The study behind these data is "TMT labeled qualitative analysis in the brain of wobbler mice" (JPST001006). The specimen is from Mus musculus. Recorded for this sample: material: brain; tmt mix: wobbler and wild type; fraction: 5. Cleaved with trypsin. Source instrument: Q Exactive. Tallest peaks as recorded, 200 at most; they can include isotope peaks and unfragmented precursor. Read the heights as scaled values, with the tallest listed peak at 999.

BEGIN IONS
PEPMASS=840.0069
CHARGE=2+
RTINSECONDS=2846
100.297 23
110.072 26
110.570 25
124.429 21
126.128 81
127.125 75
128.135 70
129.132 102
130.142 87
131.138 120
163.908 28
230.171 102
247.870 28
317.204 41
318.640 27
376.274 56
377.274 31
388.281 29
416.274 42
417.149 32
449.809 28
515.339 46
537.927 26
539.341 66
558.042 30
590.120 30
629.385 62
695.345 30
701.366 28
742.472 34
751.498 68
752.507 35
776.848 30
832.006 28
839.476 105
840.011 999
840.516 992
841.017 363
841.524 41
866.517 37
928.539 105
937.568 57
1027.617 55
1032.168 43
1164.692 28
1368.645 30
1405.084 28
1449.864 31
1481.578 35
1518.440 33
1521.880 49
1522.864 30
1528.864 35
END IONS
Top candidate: (+229.16)-SVVNLADVIYK(+229.16) [0.99]
Elemental formula: C72[13C]8H133N15[15N]2O21 | Monoisotopic mass: 1678.0071 Da | Precursor error: -4.7 ppm | Backbone bonds with an ion: 10 of 10 | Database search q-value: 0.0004 | Protein match: Disintegrin and metalloproteinase domain-containing protein 11 (Adam11, Q9R1V4) | Position in protein: 272-282 | Species: Mus musculus | Observed mass: 1677.999 Da
Peaks accounted for:
* 376.274 = y1
* 539.341 = y2
* 751.498 = y4
* 866.517 = y5
* 937.568 = y6
* 1164.692 = y8
* 317.204 = b1
* 416.274 = b2
* 515.339 = b3
* 629.385 = b4
* 742.472 = b5
* 928.539 = b7
* 1027.617 = b8
* 388.281 = a2
* 840.011 = precursor++
* 230.171 = tag ion
* 126.128 = tag reporter
* 127.125 = tag reporter
* 128.135 = tag reporter
* 129.132 = tag reporter
* 130.142 = tag reporter
* 131.138 = tag reporter
* 377.274 = y1 isotope
* 752.507 = y4 isotope
* 840.516 = precursor++ isotope
* 841.017 = precursor++ 2nd isotope
* 841.524 = precursor++ 3rd isotope